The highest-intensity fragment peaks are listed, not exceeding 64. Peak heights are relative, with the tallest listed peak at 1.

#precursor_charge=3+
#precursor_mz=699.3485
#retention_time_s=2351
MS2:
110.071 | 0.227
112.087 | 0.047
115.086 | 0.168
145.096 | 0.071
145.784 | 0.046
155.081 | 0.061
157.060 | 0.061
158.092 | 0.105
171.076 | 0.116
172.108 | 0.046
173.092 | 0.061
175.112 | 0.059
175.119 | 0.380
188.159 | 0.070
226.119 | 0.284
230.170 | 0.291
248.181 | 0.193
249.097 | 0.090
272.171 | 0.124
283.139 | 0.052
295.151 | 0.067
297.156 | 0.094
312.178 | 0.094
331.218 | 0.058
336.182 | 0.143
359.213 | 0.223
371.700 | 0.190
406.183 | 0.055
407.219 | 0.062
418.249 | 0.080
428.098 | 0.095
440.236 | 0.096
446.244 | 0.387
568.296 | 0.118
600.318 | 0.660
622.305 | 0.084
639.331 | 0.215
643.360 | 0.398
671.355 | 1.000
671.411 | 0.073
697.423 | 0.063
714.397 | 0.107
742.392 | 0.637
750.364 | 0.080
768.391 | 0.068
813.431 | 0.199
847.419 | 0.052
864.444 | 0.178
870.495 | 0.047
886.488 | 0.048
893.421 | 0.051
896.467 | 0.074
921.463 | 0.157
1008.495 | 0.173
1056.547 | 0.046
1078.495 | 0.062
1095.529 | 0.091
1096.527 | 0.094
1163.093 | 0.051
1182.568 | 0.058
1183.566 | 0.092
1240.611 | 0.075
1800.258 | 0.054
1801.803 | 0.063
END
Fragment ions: y1 at 175.119; y2 at 312.178; y3 at 440.236; y4 at 568.296; y5 at 639.331; y7 at 864.444; y8 at 921.463; y9 at 1008.495; y10 at 1095.529; y11 at 1182.568; b1 at 359.213; b2 at 446.244; b4 at 600.318; b5 at 671.355; b6 at 742.392; b7 at 813.431; y1-17 at 158.092; y2-17 at 295.151; y5-17 at 622.305; y6-17 at 750.364; y7-17 at 847.419; y10-17 at 1078.495; b8-18 at 896.467; a1 at 331.218; a2 at 418.249; a5 at 643.360; a6 at 714.397; int(AT-28) at 145.096; int(PG) at 155.081; int(AT) at 173.092; int(PQ) at 226.119; int(GPQ) at 283.139; int(PQA) at 297.156; imm. H at 110.071; imm. R-17 at 112.087; whole tag at 230.170; y10 iso1 at 1096.527
Leading candidate: [TMT6plex]-ESPGAAATSSSGPQAQQHR
Match confidence: high, 99%
PTMs: a TMT 6/10/11-plex tag on the N-terminus; Monoisotopic mass: 2095.0245 Da; Error: -0.4 ppm; Intensity explained: 76%; Bond coverage: 16 of 18; Protein: 7SK snRNA methylphosphate capping enzyme (MEPCE, Q7L2J0); Measured neutral mass: 2095.024 Da

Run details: The sample material stems from Homo sapiens. Proteins were proteolysed with trypsin. MS instrument: Q Exactive.